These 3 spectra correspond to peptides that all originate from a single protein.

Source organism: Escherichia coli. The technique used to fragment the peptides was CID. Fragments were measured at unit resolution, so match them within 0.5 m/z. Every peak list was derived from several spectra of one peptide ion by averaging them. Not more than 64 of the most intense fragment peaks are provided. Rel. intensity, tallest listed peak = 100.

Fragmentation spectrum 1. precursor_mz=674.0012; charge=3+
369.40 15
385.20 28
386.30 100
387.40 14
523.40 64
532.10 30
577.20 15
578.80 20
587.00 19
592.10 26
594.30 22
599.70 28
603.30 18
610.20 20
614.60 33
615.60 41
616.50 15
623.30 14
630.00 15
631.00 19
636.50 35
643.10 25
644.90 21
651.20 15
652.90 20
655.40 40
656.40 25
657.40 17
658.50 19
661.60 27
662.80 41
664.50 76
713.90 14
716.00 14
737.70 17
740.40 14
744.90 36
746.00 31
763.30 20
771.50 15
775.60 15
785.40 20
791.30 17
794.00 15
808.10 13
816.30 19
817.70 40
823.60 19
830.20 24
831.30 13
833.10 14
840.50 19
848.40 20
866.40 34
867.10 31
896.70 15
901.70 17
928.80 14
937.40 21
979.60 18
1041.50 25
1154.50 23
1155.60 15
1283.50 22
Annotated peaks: 385.20 -> b3; 386.30 -> y4; 387.40 -> y4 M+1; 523.40 -> y5; 532.10 -> b4; 615.60 -> y11(2+); 636.50 -> y6; 744.90 -> y13(2+); 791.30 -> b6; 817.70 -> b13(2+); 866.40 -> y8 or b14(2+); 979.60 -> y9; 1041.50 -> b8; 1154.50 -> b9; 1155.60 -> b9 M+1; 1283.50 -> b10
Suggested sequence: Q(-17.03)LC(+57.02)FMQHIIETLHPGGR
Conf.: 99%
Close rivals: none

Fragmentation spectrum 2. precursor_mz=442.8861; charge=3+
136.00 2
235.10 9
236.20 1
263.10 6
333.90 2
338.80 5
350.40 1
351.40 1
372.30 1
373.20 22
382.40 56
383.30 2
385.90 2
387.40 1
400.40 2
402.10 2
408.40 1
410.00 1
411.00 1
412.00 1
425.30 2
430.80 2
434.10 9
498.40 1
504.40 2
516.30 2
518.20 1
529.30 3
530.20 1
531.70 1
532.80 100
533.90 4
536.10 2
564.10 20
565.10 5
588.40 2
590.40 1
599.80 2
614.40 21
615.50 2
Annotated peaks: 136.00 -> imm. Y; 235.10 -> a2; 263.10 -> b2; 373.20 -> y7-H2O(2+); 382.40 -> y7(2+); 529.30 -> y5; 530.20 -> y5 M+1; 532.80 -> y10(2+); 564.10 -> b5; 565.10 -> b5 M+1; 614.40 -> y11(2+)
Suggested sequence: VYGEDPHGLSPR
Conf.: 99%
Close rivals: none

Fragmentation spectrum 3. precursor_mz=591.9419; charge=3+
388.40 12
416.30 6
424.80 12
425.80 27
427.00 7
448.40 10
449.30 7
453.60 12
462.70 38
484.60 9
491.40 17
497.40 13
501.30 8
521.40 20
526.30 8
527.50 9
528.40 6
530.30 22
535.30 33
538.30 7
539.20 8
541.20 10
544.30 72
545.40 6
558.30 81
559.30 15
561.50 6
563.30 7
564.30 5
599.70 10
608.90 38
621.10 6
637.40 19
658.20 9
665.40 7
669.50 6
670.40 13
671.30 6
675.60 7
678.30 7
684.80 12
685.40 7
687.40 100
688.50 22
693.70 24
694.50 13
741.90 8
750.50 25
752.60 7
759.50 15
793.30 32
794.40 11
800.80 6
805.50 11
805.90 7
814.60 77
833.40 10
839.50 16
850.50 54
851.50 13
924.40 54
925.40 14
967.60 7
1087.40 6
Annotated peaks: 388.40 -> y3 or b7-H2O(2+); 425.80 -> y7(2+); 462.70 -> b8(2+); 491.40 -> y8(2+); 501.30 -> y4; 535.30 -> b9-H2O(2+); 544.30 -> b9(2+); 558.30 -> y5; 559.30 -> y5 M+1; 599.70 -> b10-H2O(2+); 608.90 -> b10(2+); 637.40 -> b11(2+); 670.40 -> y6-NH3; 671.30 -> y6-NH3 M+1; 678.30 -> b6; 684.80 -> b12-H2O(2+); 687.40 -> y6; 688.50 -> y6 M+1; 693.70 -> b12(2+); 750.50 -> b13(2+); 793.30 -> b7; 794.40 -> b7 M+1; 805.50 -> b14-H2O(2+); 814.60 -> b14(2+); 833.40 -> y7-NH3; 850.50 -> y7; 851.50 -> y7 M+1; 924.40 -> b8; 925.40 -> b8 M+1; 1087.40 -> b9
Suggested sequence: SRDDFGDMYEGLLQK
Conf.: 99%
Close rivals: none

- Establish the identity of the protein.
  Type I restriction enzyme EcoKI methylase subunit (hsdM, P08957).

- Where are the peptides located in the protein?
  SRDDFGDMYEGLLQK (123-137), QLCFMQHIIETLHPGGR (289-305), VYGEDPHGLSPR (404-415).

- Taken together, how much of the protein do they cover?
  Coverage by residue: 44 of 529 (8%).